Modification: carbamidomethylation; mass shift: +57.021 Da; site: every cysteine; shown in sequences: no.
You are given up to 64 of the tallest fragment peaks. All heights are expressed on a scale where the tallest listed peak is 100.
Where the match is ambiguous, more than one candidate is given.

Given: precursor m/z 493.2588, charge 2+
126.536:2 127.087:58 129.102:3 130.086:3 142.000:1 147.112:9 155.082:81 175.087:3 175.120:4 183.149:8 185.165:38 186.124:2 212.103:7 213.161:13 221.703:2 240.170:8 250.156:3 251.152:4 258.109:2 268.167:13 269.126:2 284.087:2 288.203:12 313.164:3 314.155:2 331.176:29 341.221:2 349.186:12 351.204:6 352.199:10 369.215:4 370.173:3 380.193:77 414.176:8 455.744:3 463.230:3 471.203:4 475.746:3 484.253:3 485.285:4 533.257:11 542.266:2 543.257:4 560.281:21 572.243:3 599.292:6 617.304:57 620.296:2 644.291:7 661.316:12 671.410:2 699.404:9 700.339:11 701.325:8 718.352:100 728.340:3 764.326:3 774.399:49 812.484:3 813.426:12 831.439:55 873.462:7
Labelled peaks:
y(1) +K: 147.11
y(2) +W[+15.9949]: 349.19
y(3) +N: 463.23
y(4) +P: 560.28
y(5) +G: 617.30
y(6) +T: 718.35
y(7) +L: 831.44
b(2) +GP: 155.08
b(3) +L: 268.17
b(4) +T: 369.22
y(1)-H2O: 129.10
y(1)-NH3: 130.09
y(2)-H2O: 331.18
y(4)-NH3: 543.26
y(6)-H2O: 700.34
y(6)-NH3: 701.33
y(7)-H2O: 813.43
y(8)-H2O 2+: 455.74
b(3)-H2O: 250.16
b(4)-H2O: 351.20
b(7)-NH3: 620.30
a(2): 127.09
a(3): 240.17
a(4): 341.22
prec-H2O 2+: 484.25
internal PN: 212.10
internal GPN: 269.13
internal TGPN: 370.17
internal PNW[+15.9949]: 414.18
internal GPNW[+15.9949]: 471.20
Match: GPLTGPNW[+15.9949]K (90%)
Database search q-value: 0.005
Species: Trichoplusia ni

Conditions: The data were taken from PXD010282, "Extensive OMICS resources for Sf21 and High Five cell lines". The study covers Spodoptera frugiperda and Trichoplusia ni. Recorded for this sample: strain: High Five; material: cells; extract: tryptic peptides, high pH reversed-phase prefractionated; method: MaxQuant Andromeda peak list, HCD FTMS. Protease for the digest: trypsin. Processing: isotope clusters collapsed and converted to charge 1; other peaks left as measured.